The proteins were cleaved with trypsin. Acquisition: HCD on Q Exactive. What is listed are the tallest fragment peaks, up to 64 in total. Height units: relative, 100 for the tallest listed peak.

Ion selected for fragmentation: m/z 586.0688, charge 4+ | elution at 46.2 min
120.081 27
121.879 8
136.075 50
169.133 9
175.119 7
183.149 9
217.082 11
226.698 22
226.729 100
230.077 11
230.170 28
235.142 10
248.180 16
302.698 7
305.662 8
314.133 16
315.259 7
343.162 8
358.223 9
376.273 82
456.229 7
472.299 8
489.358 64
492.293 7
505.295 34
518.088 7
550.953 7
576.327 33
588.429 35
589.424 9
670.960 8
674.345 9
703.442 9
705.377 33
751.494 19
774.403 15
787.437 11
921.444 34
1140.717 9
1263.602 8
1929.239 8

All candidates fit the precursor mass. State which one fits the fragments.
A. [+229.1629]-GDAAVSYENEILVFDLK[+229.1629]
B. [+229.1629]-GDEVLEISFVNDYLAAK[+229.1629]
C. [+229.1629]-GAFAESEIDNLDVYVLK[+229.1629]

C
For the b and y ions, the match counts are 3 for A, 1 for B and 10 for C.

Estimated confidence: near certain, 99%
Peak assignments:
120.081,immonium F
136.075,immonium Y
217.082,int(ES)
230.077,int(DN)
230.170,tag ion
343.162,int(IDN)
358.223,b2+
376.273,y1+
489.358,y2+
505.295,b3+
576.327,b4+
588.429,y3+
589.424,y3+ isotope
705.377,b5+
751.494,y4+
774.403,b6-H2O+
921.444,b7+
1263.602,b10+